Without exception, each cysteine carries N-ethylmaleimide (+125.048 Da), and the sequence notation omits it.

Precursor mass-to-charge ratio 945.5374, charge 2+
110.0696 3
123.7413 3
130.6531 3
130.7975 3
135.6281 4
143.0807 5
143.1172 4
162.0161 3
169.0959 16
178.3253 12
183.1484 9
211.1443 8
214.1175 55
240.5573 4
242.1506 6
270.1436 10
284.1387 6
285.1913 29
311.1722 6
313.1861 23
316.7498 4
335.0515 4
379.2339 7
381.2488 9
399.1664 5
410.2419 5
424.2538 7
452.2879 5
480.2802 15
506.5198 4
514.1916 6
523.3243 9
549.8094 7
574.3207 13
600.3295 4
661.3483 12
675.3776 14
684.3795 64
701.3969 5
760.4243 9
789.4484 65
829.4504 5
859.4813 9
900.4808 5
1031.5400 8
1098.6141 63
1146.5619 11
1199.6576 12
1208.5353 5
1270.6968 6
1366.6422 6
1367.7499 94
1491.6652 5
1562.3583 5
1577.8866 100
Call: AAAVPLPATPAAVVSPAASTK (99%)
Modified residues: none; Chemical formula: C85H144N22O26; Bonds covered: 12 of 20; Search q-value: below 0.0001; Protein match: BY PROTMAP: gi|472583799|gb|EMS21423.1| epidermal growth factor receptor substrate 15 [Rhodosporidium toruloides NP11] gi|647402217|emb|CDR48498.1| RHTO0S18e01376g1_1 [Rhodosporidium toruloides] (FGENESH: predicted gene_4.77, A0A0K3CD12); Taxon: Rhodotorula toruloides; Measured neutral mass: 1889.060 Da; Cleavage: one end was not made by the enzyme; Order taken from the database: P10-A12, P16-K21
Peak identities: b2 (143.0807) | internal-PA (169.0959) | internal-PL-CO (183.1484) | internal-PL (211.1443) | b3 (214.1175) | internal-AAV (242.1506) | internal-PAT (270.1436) | a4 (285.1913) | b4 (313.1861) | internal-PLPA (379.2339) | internal-AVPL (381.2488) | b5 (410.2419) | internal-PLPAT (480.2802) | b6 (523.3243) | y12 2+ (549.8094) | y6 (574.3207) | y13 2+ (600.3295) | y7 (661.3483) | y15-H2O 2+ (675.3776) | y15 2+ (684.3795) | y8 (760.4243) | y17 2+ (789.4484) | y9 (859.4813) | y12 (1098.6141) | y13 (1199.6576) | y14 (1270.6968) | y15 (1367.7499) | y17 (1577.8866)

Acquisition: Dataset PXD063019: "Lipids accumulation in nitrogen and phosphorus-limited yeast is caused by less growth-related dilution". Species listed for the study: Yarrowia lipolytica and Rhodotorula toruloides. Experimental condition: strain: IFO0880; material: cells; method: label-free data-dependent acquisition, Orbitrap Fusion Lumos. The protease used was trypsin. Fragmentation | HCD.